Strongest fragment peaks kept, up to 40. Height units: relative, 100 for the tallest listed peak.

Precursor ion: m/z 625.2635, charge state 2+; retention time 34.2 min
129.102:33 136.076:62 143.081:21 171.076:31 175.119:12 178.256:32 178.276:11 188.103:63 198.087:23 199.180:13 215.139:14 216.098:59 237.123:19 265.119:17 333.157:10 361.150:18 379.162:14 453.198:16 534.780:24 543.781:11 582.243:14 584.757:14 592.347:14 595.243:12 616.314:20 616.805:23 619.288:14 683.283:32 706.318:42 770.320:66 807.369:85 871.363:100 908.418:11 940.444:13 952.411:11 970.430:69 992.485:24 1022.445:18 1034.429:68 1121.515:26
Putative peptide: NTYTSTEMM(ox)R
Reliability: 55%
Alternative assignments: NTYTSTEM(ox)MR - 40%
Positional isomers that this scan does not fully resolve.
Protein's organism: Homo sapiens
Observed mass: 1248.512 Da
Ion assignments under the best match: 136.076 [immonium Y], 175.119 [y1], 188.103 [a2], 198.087 [b2-H2O], 216.098 [b2], 237.123 [internal-TY-CO], 265.119 [internal-TY], 361.150 [b3-H2O], 379.162 [b3], 453.198 [y3], 582.243 [y4], 619.288 [y5-CH4SO], 683.283 [y5], 706.318 [y6-CH4SO], 770.320 [y6], 807.369 [y7-CH4SO], 871.363 [y7], 970.430 [y8-CH4SO], 1034.429 [y8]

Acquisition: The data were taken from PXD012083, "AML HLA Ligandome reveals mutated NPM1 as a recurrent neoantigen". Organism of origin: Homo sapiens. Experimental condition: clinical group: acute myeloid leukemia; extract: HLA-bound peptides (immunoprecipitation). No protease digestion was performed before the peptides were measured. Fragmentation: HCD.